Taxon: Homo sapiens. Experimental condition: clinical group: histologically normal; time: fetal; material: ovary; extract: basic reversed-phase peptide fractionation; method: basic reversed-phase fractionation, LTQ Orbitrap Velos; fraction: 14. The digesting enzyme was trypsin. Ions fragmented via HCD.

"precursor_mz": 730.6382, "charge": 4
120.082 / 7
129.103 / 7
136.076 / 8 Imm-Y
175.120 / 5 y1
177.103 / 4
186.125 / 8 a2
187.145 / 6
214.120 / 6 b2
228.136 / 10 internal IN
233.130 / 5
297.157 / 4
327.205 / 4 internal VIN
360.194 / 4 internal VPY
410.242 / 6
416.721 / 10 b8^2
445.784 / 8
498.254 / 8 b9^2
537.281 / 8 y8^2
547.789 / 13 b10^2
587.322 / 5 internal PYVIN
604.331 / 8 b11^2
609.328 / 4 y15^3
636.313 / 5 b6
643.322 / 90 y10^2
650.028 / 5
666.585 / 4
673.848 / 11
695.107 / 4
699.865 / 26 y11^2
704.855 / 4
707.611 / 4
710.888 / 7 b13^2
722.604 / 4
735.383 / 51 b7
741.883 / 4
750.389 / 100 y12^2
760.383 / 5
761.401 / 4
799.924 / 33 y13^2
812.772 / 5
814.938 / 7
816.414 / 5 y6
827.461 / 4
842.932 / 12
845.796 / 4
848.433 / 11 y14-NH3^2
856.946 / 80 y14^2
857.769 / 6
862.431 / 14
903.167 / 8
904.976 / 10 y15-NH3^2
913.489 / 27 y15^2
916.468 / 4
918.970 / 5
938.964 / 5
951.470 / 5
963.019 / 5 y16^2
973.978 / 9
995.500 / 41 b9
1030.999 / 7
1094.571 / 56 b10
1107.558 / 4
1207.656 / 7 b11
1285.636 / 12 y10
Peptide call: (carb)-GIDIHGVPYVINVTLPDEKQNYVHR
ID confidence: 99%
Other possibilities: none in contention
Theoretical neutral mass: 2918.5039 Da
Precursor mass error: +6.8 ppm
Backbone bonds with an ion: 14 of 24